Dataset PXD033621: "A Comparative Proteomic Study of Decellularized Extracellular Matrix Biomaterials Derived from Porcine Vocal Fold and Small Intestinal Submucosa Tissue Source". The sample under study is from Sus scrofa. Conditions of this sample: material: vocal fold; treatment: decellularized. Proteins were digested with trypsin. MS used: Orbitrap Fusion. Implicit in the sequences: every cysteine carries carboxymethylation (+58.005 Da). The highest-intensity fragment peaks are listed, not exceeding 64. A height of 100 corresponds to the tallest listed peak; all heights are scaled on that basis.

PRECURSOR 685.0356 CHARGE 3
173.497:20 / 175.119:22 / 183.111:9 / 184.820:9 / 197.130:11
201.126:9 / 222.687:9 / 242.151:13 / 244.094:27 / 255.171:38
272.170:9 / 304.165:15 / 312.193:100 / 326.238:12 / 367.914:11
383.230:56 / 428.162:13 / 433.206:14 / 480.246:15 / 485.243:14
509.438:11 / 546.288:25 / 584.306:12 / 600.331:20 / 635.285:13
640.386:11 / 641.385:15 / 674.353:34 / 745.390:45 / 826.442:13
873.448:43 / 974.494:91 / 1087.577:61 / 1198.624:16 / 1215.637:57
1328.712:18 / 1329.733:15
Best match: [Formyl]-IIGAVDQIQLTQAQLEER
Confidence in the match: probable, 85%
Mods: formylation on the N-terminus | Formula: C88H149N25O31 | Intensity explained: 73% | Bond coverage: 14 of 17
Explained peaks: 312.193 b3 | 974.494 y8 | 1087.577 y9 | 1215.637 y10 | 383.230 b4 | 745.390 y6 | 873.448 y7 | 255.171 b2 | 674.353 y5 | 244.094 int(DQ) | 546.288 y4 | 175.119 y1 | 1328.712 y11 | 1198.624 y10-17 | 304.165 y2 | 433.206 y3 | 242.151 int(QI)